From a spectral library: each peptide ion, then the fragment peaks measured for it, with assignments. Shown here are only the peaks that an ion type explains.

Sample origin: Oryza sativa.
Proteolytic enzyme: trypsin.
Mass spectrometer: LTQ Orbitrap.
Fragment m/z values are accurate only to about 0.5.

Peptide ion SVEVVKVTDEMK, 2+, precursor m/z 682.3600
278.12/27 (y2) | 316.19/19 (b3) | 389.22/44 (y3-H2O) | 397.13/13 (b4-H2O) | 407.24/31 (y3) | 408.27/5 (y3+i) | 415.31/23 (b4) | 416.19/3 (b4+i)
514.26/19 (b5) | 515.38/6 (b5+i) | 522.24/12 (y4) | 524.96/16 (y9²⁺) | 589.58/78 (y10²⁺) | 623.36/32 (y5) | 722.35/61 (y6) | 741.47/18 (b7)
742.49/8 (b7+i) | 832.41/10 (y7-H2O) | 842.38/15 (b8) | 850.44/100 (y7) | 851.50/18 (y7+i) | 931.54/5 (y8-H2O) | 939.41/8 (b9-H2O) | 949.48/75 (y8)
950.45/26 (y8+i) | 957.42/75 (b9) | 958.43/36 (b9+i) | 1030.64/3 (y9-H2O) | 1031.59/4 (y9-NH3) | 1048.51/22 (y9) | 1049.55/10 (y9+i) | 1086.55/29 (b10)
1087.51/13 (b10+i) | 1177.54/23 (y10) | 1178.55/8 (y10+i)
Confidence: confident